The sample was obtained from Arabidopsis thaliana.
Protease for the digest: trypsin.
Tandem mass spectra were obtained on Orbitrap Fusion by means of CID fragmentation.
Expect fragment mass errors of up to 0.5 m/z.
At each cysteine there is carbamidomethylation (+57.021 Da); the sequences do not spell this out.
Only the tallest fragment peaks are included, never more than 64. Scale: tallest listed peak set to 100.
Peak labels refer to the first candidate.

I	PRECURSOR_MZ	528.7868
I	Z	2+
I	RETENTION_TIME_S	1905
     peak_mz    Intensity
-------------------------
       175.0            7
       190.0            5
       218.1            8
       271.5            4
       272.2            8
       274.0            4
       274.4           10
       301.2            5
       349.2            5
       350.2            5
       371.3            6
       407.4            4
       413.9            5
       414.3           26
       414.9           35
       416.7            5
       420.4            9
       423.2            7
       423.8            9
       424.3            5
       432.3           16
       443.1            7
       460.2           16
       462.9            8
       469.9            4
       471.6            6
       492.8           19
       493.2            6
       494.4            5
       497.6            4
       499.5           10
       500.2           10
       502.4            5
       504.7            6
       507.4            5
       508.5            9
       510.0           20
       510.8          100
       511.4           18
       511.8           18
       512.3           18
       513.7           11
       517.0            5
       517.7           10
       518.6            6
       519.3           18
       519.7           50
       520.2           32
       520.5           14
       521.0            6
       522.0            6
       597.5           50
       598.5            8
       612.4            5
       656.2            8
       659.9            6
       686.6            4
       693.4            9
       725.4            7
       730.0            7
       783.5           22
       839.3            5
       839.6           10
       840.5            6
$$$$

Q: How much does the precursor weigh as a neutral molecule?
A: Mass (neutral) 1055.559 Da, computed as (m/z − 1.00728) × 2.

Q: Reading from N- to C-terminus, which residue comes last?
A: Arginine (R).

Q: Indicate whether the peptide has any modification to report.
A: Modifications to report: none.

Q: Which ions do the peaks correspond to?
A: 274.4 (y2 +VR), 597.5 (y5 +PLI), 839.6 (y7 +NQ), 420.4 (y7++), 218.1 (b2 +GC), 460.2 (b4 +NQ), 783.5 (b7 +PLI), 190.0 (a2), 432.3 (a4), 500.2 (y4 or y8++), 519.7 (precursor-H2O++), 598.5 (y5 13C), 840.5 (y7 13C)

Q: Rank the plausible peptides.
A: GCNQPLIVR (0.99)

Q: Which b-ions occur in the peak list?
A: b2, b4 and b7.

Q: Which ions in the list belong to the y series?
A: y2, y5 and y7.

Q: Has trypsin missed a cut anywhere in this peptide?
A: None present.